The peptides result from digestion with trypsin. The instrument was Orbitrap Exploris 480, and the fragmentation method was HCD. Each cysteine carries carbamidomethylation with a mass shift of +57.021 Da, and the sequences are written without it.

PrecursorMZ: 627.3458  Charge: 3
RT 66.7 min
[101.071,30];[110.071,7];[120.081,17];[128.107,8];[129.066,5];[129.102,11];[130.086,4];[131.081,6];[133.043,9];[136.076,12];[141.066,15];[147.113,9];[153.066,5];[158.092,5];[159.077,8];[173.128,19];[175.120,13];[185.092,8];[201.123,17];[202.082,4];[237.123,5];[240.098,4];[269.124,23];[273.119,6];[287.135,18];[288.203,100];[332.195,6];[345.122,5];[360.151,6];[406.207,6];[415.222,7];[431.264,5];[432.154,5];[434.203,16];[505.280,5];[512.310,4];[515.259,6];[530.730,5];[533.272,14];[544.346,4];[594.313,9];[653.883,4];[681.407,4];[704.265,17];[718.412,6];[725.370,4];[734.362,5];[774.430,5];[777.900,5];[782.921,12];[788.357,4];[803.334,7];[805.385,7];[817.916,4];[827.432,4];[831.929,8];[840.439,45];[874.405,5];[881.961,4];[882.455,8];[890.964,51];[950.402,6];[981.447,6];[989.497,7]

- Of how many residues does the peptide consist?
  Number of residues: 16.

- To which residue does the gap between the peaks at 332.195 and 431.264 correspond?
  Taking the difference yields 99.069, in agreement with valine (V), residue mass 99.068.

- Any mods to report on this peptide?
  No modifications to list.

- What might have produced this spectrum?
  VTDEEIRKVEHLVNAK - near certain, 99%

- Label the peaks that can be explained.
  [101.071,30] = unknown;[110.071,7] = immonium H;[120.081,17] = unknown;[128.107,8] = unknown;[129.066,5] = unknown;[129.102,11] = y1-H2O;[130.086,4] = y1-NH3;[131.081,6] = unknown;[133.043,9] = unknown;[136.076,12] = unknown;[141.066,15] = unknown;[147.113,9] = y1;[153.066,5] = unknown;[158.092,5] = unknown;[159.077,8] = unknown;[173.128,19] = a2;[175.120,13] = unknown;[185.092,8] = unknown;[201.123,17] = b2;[202.082,4] = unknown;[237.123,5] = unknown;[240.098,4] = unknown;[269.124,23] = unknown;[273.119,6] = unknown;[287.135,18] = unknown;[288.203,100] = unknown;[332.195,6] = y3;[345.122,5] = unknown;[360.151,6] = unknown;[406.207,6] = unknown;[415.222,7] = unknown;[431.264,5] = y4;[432.154,5] = unknown;[434.203,16] = unknown;[505.280,5] = unknown;[512.310,4] = unknown;[515.259,6] = unknown;[530.730,5] = unknown;[533.272,14] = unknown;[544.346,4] = y5;[594.313,9] = unknown;[653.883,4] = unknown;[681.407,4] = y6;[704.265,17] = unknown;[718.412,6] = y12^2+;[725.370,4] = unknown;[734.362,5] = unknown;[774.430,5] = y13-NH3^2+;[777.900,5] = unknown;[782.921,12] = unknown;[788.357,4] = unknown;[803.334,7] = unknown;[805.385,7] = unknown;[817.916,4] = unknown;[827.432,4] = unknown;[831.929,8] = b14^2+;[840.439,45] = unknown;[874.405,5] = unknown;[881.961,4] = y15-H2O^2+;[882.455,8] = y15-NH3^2+;[890.964,51] = y15^2+;[950.402,6] = unknown;[981.447,6] = unknown;[989.497,7] = unknown

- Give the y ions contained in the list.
  y1, y3, y4, y5, y6, y12 and y15.